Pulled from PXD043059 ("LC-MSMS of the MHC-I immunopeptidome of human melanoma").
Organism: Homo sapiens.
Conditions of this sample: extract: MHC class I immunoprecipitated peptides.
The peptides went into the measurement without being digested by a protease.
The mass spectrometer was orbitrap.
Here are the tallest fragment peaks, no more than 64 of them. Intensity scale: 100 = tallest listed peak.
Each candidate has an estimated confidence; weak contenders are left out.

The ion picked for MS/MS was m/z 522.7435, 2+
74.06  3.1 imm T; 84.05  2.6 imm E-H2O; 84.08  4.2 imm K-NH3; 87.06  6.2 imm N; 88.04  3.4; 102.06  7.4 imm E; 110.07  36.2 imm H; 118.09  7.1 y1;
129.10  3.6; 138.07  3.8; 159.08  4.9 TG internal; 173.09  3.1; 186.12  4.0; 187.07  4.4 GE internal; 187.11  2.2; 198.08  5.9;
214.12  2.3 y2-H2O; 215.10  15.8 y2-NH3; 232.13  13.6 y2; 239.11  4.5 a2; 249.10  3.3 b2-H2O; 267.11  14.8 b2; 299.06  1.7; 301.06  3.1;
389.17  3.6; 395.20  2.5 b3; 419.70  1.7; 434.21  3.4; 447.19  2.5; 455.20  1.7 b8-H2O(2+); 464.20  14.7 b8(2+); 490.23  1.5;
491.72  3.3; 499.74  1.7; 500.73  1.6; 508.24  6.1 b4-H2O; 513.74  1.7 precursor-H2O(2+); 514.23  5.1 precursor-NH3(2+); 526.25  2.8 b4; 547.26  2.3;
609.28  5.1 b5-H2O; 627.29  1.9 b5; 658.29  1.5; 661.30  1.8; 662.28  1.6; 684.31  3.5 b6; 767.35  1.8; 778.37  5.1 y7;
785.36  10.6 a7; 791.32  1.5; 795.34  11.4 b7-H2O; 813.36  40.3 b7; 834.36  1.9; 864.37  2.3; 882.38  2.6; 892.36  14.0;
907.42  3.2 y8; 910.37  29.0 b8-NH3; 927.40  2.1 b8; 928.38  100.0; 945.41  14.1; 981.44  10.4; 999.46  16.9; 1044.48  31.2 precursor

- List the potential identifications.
  HEKMTGENV
Reliability: 0.99

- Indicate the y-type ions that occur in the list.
  y1, y2, y7 and y8.

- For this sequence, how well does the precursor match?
  Since the calculated m/z is 522.7426, the error works out to +1.8 ppm.

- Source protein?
  NIPA-like protein 3 (NIPAL3, Q6P499), residues 159 to 167.

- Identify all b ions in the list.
  b2, b3, b4, b5, b6, b7 and b8.